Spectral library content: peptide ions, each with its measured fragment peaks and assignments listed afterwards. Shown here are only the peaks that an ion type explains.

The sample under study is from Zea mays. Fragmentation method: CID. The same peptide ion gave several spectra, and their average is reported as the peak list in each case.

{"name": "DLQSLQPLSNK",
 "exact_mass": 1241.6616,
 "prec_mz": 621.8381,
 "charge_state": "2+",
 "peaks": [[229.116,5,"b2"],[315.156,4,"int LSN"],[348.182,18,"y3"],[357.170,15,"b3"],[426.190,15,"b4-H2O"],[427.170,4,"b4-NH3"],[444.202,11,"b4"],[461.263,7,"y4"],[498.769,19,"y9-H2O²⁺"],[507.773,8,"y9²⁺"],[529.291,8,"a5"],[539.275,18,"b5-H2O"],[540.303,5,"y5-H2O"],[541.294,14,"y5-NH3"],[542.289,5,"y5-NH3+i"],[557.285,8,"b5"],[558.316,100,"y5"],[668.369,14,"y6-H2O"],[669.346,28,"y6-NH3"],[685.338,6,"b6"],[686.374,39,"y6"],[799.452,28,"y7"],[868.474,4,"y8-H2O"],[869.459,6,"y8-NH3"],[886.486,76,"y8"],[997.519,17,"y9-NH3"],[1014.544,27,"y9"]]}
Confidence: confident

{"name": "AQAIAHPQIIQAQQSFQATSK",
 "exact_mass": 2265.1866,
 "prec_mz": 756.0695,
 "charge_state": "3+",
 "peaks": [[406.221,25,"y4"],[465.754,15,"b9²⁺"],[512.754,16,"y9²⁺"],[522.292,17,"b10²⁺"],[534.279,24,"y5"],[548.267,22,"y10²⁺"],[586.323,69,"b11²⁺"],[592.312,19,"b6"],[603.289,15,"y11-H2O²⁺"],[612.294,26,"y11²⁺"],[621.842,31,"b12²⁺"],[668.839,16,"y12²⁺"],[681.346,51,"y6"],[685.866,29,"b13²⁺"],[749.898,33,"b14²⁺"],[750.387,32,"precursor-NH3³⁺"],[768.375,100,"y7"],[793.416,25,"b15²⁺"],[817.424,18,"b8"],[879.418,26,"y8-NH3"],[896.432,75,"y8"],[930.501,70,"b9"],[998.516,19,"y18²⁺"],[999.034,11,"y18²⁺+i"],[1007.465,11,"y9-NH3"],[1024.490,60,"y9"],[1034.038,49,"y19²⁺"],[1043.585,38,"b10"],[1078.501,23,"y10-NH3"],[1095.531,40,"y10"],[1223.589,19,"y11"],[1242.674,13,"b12"]]}
Confidence: confident